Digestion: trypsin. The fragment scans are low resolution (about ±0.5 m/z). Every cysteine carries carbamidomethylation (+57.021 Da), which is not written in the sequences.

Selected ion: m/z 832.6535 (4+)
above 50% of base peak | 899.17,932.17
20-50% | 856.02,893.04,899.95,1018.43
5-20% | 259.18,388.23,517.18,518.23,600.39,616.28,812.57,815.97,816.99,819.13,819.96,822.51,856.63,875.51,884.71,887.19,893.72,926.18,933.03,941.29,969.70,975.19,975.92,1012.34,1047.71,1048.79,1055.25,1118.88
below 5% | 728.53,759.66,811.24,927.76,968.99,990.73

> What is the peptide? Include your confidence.
EM[+15.9949]EEVETNLQEVIFDHLHATAFQGTPLGR 0.99

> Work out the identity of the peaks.
259.18 b2-H2O; 388.23 b3-H2O; 517.18 b4-H2O; 518.23 b4-H2O M+1; 600.39 y6; 616.28 b5-H2O; 728.53 y7; 811.24 y15++; 822.51 y22+++; 856.02 y23+++; 875.51 y8; 884.71 y16++; 893.04 y24-H2O+++; 899.17 y24+++; 926.18 y25-H2O+++ or y25-NH3+++; 932.17 y25+++ or y17-H2O++; 941.29 y17++; 975.19 y26+++; 990.73 y18++; 1047.71 y10; 1055.25 y19++

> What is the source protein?
Mitochondrial-processing peptidase subunit beta (A0A8W8LKQ2), residues 166 to 194; the same sequence is also encoded elsewhere (other genes: 4).

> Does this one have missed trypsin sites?
No missed sites.

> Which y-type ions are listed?
y6, y7, y8, y10, y15, y16, y17, y18, y19, y22, y23, y24 and y26.

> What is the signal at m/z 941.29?
The ion y17++ gives the peak at m/z 941.29; it corresponds to the last 17 residues (IFDHLHATAFQGTPLGR), charge 2+.